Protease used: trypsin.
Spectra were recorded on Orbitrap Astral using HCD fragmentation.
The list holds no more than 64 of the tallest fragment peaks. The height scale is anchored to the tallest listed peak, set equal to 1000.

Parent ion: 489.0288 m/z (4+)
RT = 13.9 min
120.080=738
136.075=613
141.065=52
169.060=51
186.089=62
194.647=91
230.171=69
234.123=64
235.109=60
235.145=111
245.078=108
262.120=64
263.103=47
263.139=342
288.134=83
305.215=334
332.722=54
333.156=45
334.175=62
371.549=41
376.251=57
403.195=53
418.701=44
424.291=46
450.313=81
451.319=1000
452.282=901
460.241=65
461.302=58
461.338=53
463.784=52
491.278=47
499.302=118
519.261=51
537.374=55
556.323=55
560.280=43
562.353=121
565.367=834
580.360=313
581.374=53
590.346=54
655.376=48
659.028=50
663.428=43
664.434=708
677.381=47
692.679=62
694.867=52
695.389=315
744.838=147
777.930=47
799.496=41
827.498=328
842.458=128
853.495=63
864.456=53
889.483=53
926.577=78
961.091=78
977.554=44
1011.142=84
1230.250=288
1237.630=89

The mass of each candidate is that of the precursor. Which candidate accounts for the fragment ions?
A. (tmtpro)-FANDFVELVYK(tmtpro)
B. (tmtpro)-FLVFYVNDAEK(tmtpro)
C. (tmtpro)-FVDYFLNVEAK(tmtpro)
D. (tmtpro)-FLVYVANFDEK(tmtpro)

Answer: D

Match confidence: 0.99
What each peak is:
| m/z | ion |
|---|---|
| 451.319 | y1 +K(tmtpro) |
| 580.360 | y2 +E |
| 695.389 | y3 +D |
| 842.458 | y4 +F |
| 694.867 | y9^2+ |
| 452.282 | b1 +(tmtpro)-F |
| 565.367 | b2 +L |
| 664.434 | b3 +V |
| 827.498 | b4 +Y |
| 562.353 | y2-H2O |
| 677.381 | y3-H2O |
| 424.291 | a1 |
| 537.374 | a2 |
| 186.089 | int AN |
| 234.123 | int NF-CO |
| 235.109 | int FD-CO |
| 235.145 | int VY-CO |
| 245.078 | int DE |
| 262.120 | int NF |
| 263.103 | int FD |
| 263.139 | int VY |
| 333.156 | int ANF |
| 334.175 | int YVA |
| 120.080 | F immonium |
| 136.075 | Y immonium |
| 305.215 | cleaved tag |